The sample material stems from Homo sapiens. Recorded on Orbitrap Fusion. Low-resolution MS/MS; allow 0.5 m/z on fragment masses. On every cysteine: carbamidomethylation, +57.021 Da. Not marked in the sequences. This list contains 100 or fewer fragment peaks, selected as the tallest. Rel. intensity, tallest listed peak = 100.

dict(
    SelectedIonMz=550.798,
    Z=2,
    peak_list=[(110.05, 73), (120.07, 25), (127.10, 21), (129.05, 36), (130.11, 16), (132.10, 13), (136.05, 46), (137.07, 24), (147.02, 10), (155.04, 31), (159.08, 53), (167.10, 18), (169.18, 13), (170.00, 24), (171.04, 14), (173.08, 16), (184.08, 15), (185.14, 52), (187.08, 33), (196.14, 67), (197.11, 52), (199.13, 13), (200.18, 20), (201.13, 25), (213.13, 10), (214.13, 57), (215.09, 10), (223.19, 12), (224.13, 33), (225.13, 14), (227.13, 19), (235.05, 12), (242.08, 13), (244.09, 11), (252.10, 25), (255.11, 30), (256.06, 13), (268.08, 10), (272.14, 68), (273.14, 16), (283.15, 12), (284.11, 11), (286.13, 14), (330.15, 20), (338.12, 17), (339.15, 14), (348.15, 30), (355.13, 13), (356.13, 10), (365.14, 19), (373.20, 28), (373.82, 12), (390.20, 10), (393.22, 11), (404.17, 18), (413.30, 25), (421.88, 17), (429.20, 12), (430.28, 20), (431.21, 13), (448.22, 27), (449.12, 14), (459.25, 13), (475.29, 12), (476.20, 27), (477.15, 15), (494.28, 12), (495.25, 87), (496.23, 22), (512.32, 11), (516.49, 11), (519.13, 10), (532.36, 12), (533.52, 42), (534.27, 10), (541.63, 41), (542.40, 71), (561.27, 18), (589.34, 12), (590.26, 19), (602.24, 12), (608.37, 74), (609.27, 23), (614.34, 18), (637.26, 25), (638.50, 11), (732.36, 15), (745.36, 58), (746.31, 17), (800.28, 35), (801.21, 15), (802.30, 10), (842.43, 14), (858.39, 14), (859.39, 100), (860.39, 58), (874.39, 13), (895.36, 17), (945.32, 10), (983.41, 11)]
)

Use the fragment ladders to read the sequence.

The neutral mass calculated from the precursor m/z 550.798 and charge 2+ is 1099.581 Da.

We read the y series from the C-terminus, starting from water plus a proton (19.018):
y ion 185.14: +166.12 = a gap (residues unknown)
y ion 348.15: +163.01 = Y
y ion 495.25: +147.10 = F
y ion 608.37: +113.12 = L/I
y ion 745.36: +136.99 = H
y ion 859.39: +114.03 = N
MH+ exceeds the last y ion by 241.20, corresponding to a gap consistent with K/Q + L/I

b ions read from the N-terminal end; the starting point is a proton (1.007):
b2 242.08: +241.07 = a gap consistent with K/Q + L/I
b3 356.13: +114.05 = N

Sequence with mass gaps: <gap 241.07>NHLFY<gap 166.12>. Leu and Ile weigh the same, so both are written L.

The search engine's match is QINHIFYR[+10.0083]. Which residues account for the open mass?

QI accounts for the 241.07 gap (calc. 241.143).
R[+10.0083] accounts for the 166.12 gap (calc. 166.109).
Its calculated mass is 1099.580 Da, and the precursor gives 1099.581.

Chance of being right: 99%
Matched peaks: 185.14 [y1] | 348.15 [y2] | 495.25 [y3] | 608.37 [y4] | 745.36 [y5] | 373.20 [y5^2] | 859.39 [y6] | 242.08 [b2] | 356.13 [b3] | 167.10 [y1-H2O] | 330.15 [y2-H2O] | 842.43 [y6-NH3] | 224.13 [b2-H2O] | 338.12 [b3-H2O] | 476.20 [b4-NH3] | 214.13 [a2] | 541.63 [precursor-H2O^2] | 110.05 [H immonium] | 120.07 [F immonium] | 136.05 [Y immonium] | 496.23 [y3 isotope] | 609.27 [y4 isotope] | 746.31 [y5 isotope] | 860.39 [y6 isotope]